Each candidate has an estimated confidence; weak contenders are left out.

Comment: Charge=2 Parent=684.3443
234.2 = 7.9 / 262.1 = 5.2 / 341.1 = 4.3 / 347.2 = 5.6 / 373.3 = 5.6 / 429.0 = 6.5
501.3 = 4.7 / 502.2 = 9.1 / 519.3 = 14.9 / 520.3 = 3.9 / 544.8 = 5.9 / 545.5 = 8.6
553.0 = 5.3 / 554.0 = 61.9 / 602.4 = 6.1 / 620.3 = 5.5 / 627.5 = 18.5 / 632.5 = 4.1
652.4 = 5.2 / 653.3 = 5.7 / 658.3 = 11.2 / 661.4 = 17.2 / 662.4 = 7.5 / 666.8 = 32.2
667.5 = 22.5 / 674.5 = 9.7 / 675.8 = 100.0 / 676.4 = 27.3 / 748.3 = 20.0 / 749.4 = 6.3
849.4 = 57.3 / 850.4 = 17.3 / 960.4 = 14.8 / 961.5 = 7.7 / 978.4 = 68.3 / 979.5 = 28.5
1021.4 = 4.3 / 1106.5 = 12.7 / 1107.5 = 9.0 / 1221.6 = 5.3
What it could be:
1. NFKETSGQETVK: 0.99
Chemical formula: C58H94N16O22
Mass error: +0.9 ppm
Explained intensity: 63%
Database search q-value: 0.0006
From protein: Proteasome subunit alpha type (KIW84_043071, A0A9D5AU69)
Residues: 177-188
Neutral mass: 1366.674 Da
Labelled peaks: 347.2 is y3, 661.4 is y6, 748.3 is y7, 849.4 is y8, 978.4 is y9, 1106.5 is y10, 554.0 is y10++, 627.5 is y11++, 262.1 is b2, 519.3 is b4, 620.3 is b5, 1021.4 is b9, 1221.6 is b11, 960.4 is y9-H2O, 544.8 is y10-H2O++, 373.3 is b3-NH3, 501.3 is b4-H2O, 502.2 is b4-NH3, 234.2 is a2, 520.3 is b4 M+1, 662.4 is y6 M+1, 749.4 is y7 M+1, 850.4 is y8 M+1, 961.5 is y9-H2O M+1, 979.5 is y9 M+1, 1107.5 is y10 M+1

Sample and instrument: Species of origin: Lathyrus oleraceus. Experimental condition: strain: k-3358 (low responsive); material: root; treatment: Rhizobium leguminosarum bv. viciae RCAM 1026 + arbuscular mycorrhizal fungi; time: 4 weeks growth; medium: non-sterile soil. Protease for the digest: trypsin. Fragmentation was carried out by CID, with LTQ Orbitrap as the instrument. Low-resolution MS/MS; allow 0.5 m/z on fragment masses.